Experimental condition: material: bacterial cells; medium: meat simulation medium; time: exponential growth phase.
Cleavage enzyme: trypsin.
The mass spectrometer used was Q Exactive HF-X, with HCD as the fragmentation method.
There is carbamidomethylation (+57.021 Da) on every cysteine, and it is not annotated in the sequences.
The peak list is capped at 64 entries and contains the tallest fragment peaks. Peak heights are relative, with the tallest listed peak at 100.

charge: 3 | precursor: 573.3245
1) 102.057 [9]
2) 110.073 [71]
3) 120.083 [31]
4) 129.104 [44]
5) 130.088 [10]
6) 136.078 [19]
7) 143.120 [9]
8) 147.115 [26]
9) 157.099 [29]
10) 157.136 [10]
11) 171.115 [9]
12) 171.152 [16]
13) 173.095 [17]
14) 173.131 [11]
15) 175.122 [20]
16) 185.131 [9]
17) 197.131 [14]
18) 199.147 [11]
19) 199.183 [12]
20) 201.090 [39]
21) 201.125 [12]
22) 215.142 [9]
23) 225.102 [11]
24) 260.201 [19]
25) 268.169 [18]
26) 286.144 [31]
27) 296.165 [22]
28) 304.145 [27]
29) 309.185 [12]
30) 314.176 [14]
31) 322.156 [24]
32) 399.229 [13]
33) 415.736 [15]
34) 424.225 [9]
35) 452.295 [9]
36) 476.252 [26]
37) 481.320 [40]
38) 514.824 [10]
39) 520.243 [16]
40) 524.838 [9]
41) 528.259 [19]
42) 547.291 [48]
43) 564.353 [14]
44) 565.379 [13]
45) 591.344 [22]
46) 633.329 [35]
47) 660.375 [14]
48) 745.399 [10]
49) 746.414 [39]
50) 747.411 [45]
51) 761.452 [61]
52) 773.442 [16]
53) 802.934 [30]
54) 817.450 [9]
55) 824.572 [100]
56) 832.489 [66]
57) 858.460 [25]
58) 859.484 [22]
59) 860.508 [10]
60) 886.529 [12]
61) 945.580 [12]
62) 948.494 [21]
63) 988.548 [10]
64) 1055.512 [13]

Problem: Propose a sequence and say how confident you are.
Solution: IN[Deamidated]GRPVGYLSLATAER (probable)

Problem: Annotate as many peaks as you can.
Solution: 547.291: y5; 747.411: y7; 286.144: b3; 802.934: y15++; 476.252: y4; 858.460: b8; 175.122: y1; 136.078: imm(Y); 660.375: y6; 201.125: a2; 102.057: imm(E)